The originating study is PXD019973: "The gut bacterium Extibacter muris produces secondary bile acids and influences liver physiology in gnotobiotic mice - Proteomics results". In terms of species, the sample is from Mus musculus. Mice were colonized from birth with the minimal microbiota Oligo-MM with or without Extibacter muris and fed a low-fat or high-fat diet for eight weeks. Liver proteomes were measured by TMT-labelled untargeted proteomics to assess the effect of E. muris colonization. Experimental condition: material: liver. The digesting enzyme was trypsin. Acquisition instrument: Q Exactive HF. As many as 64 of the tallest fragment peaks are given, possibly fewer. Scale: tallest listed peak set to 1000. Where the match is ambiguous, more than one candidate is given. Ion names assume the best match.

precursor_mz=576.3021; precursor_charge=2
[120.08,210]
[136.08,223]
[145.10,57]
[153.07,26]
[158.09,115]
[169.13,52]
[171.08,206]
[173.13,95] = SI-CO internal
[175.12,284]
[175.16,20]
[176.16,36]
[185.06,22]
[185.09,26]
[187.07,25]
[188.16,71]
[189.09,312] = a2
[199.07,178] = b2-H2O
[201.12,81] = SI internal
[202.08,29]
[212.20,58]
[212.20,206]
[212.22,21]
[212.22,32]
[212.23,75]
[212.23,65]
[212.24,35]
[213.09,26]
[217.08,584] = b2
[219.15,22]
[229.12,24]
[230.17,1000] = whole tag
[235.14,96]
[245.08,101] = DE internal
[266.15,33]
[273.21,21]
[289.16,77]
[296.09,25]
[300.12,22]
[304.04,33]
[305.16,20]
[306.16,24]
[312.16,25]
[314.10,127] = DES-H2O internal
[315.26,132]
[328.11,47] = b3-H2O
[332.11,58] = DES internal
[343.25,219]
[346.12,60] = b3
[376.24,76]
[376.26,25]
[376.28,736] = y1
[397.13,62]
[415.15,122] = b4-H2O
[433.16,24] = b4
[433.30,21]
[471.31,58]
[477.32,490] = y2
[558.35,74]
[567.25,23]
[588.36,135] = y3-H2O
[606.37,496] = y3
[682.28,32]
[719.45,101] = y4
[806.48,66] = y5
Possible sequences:
1) TDESIETK(tmt), firm, 99%
Mods: a TMT 6/10/11-plex tag on K8 | Theoretical neutral mass: 1150.5920 Da | Precursor mass error: -2.1 ppm | Cleavages seen: 6 of 7 | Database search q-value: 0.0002 | Protein: Succinate dehydrogenase assembly factor 2, mitochondrial (Sdhaf2, Q8C6I2) | Position in protein: 57-64 | Protein's organism: Mus musculus | Observed mass: 1150.590 Da | Order not shown by the fragments: T1-D2